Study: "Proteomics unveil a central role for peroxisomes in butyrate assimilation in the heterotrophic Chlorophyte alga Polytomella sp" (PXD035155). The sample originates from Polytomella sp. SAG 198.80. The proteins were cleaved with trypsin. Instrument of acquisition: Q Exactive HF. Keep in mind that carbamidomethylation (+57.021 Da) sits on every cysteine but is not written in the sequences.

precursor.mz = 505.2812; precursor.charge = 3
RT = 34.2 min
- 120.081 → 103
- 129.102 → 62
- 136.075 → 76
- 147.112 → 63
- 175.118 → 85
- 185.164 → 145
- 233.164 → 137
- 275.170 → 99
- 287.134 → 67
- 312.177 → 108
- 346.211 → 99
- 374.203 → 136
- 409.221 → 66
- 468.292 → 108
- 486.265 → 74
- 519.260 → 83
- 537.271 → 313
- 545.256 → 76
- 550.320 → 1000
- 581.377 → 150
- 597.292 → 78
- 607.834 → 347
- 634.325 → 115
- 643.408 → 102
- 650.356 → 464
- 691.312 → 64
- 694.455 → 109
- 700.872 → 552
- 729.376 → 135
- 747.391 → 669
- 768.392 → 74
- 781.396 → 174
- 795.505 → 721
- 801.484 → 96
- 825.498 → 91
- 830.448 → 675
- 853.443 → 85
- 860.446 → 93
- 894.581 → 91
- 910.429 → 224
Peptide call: IWDIRPYAPLNR
Posterior probability: 0.90
Mods: none | Molecular formula: C71H108N20O17 | Theoretical neutral mass: 1512.8201 Da | Precursor mass error: +1.1 ppm | Explained intensity: 34% | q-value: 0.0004 | Protein: Uncharacterized protein (PPAR00522_LOCUS9271, A0A7S0UV76) | Location: 69-80 | Measured neutral mass: 1512.822 Da | Residues the ladder does not order: I4-R5, P6-N11
Fragment ions: 550.320 [y9^2], 830.448 [y7], 700.872 [y11^2], 607.834 [y10^2], 175.118 [y1], 136.075 [imm(Y)]